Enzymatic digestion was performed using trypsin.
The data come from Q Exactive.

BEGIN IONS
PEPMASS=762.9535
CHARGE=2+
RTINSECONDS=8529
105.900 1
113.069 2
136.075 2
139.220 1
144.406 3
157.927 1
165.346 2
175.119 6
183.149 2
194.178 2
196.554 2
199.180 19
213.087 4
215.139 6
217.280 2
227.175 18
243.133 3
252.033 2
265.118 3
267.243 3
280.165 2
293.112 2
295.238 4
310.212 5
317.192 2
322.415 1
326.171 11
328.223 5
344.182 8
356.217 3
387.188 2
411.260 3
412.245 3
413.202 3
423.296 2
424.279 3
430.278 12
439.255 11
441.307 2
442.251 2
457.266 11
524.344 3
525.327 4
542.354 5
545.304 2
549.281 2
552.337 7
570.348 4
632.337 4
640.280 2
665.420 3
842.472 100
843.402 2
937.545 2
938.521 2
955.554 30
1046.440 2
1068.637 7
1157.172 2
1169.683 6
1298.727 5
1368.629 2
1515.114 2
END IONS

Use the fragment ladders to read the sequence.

Precursor at m/z 762.9535 and 2+, hence neutral mass 1523.892 Da.

The y ions, taken from the C-terminus, build up from water plus a proton (19.018):
y1 175.119: +156.101 = R
y3 317.192: +142.073 = a gap consistent with A + A
y4 430.278: +113.086 = L/I
y5 545.304: +115.026 = D
y6 632.337: +87.033 = S
y8 842.472: +210.135 = perhaps L/I + P (order unknown)
y9 955.554: +113.082 = L/I
y10 1068.637: +113.083 = L/I
y11 1169.683: +101.046 = T
y12 1298.727: +129.044 = E
Interval from the last y ion to the full peptide (MH+): 226.17 = a gap consistent with L/I + L/I

From a start of one proton (1.007), the b ions read from the N-terminal end:
b2 227.175: +226.168 = a gap consistent with L/I + L/I
b3 356.217: +129.042 = E
b4 457.266: +101.049 = T
b5 570.348: +113.082 = L/I

Result: <gap 226.168>ETLL<gap 210.135>SDL<gap 142.073>R, incomplete where a mass is shown. L is written for L/I.

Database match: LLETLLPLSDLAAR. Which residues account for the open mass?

226.168: LL, 226.168 by calculation
210.135: PL, 210.137 by calculation
142.073: AA, 142.074 by calculation
Total: 1523.892 Da calculated, 1523.892 Da from the precursor.

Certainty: very strong
Annotation: 842.47 is y8; 955.55 is y9; 199.18 is a2; 227.18 is b2; 430.28 is y4; 457.27 is b4; 326.17 is int. LET-H2O; 439.26 is b4-H2O; 344.18 is int. LET; 552.34 is b5-H2O; 1068.64 is y10; 215.14 is int. TL; 1169.68 is y11; 175.12 is y1; 1298.73 is y12; 328.22 is a3; 542.35 is a5; 632.34 is y6; 570.35 is b5; 665.42 is b6-H2O; 356.22 is b3; 411.26 is int. LPLS; 243.13 is int. LE; 413.20 is int. PLSD; 937.55 is y9-H2O; 938.52 is y9-NH3; 545.30 is y5; 317.19 is y3; 387.19 is int. SDLA